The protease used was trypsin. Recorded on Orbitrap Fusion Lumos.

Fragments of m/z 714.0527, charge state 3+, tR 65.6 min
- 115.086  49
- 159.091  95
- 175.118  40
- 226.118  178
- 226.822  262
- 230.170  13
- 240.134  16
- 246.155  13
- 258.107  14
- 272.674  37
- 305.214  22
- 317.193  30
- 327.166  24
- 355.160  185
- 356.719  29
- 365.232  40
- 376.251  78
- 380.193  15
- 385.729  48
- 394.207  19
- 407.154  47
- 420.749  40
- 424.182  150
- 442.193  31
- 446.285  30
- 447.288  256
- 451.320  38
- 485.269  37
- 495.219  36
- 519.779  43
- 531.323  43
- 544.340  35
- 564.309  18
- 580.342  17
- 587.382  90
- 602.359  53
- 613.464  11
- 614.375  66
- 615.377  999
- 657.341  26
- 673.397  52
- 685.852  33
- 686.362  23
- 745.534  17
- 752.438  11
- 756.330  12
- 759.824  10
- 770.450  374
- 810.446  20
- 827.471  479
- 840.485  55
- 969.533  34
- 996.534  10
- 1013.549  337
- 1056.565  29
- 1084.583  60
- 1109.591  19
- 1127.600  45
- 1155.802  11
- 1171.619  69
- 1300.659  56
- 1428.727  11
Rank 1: (tmtpro)-AAPAPQESAWGPAATIAAR
P(correct): 0.99
Other contenders: none
Chemical formula: C89[13C]7H151N25[15N]2O28 | Matched intensity: 77% | Residues whose order the peaks leave open: T15-I16
Peaks accounted for: 175.12 = y1; 246.16 = y2; 317.19 = y3; 531.32 = y5; 602.36 = y6; 673.40 = y7; 770.45 = y8; 385.73 = y8²⁺; 827.47 = y9; 1013.55 = y10; 1084.58 = y11; 1171.62 = y12; 1300.66 = y13; 1428.73 = y14; 376.25 = b1; 447.29 = b2; 544.34 = b3; 615.38 = b4; 840.49 = b6; 969.53 = b7; 1056.57 = b8; 1127.60 = b9; 752.44 = y8-H2O; 810.45 = y9-NH3; 1109.59 = b9-H2O; 587.38 = a4; 226.12 = int PQ; 240.13 = int APA; 258.11 = int QE; 355.16 = int PQE; 394.21 = int PAPQ; 442.19 = int PQES; 159.09 = Imm-W; 305.21 = tag ion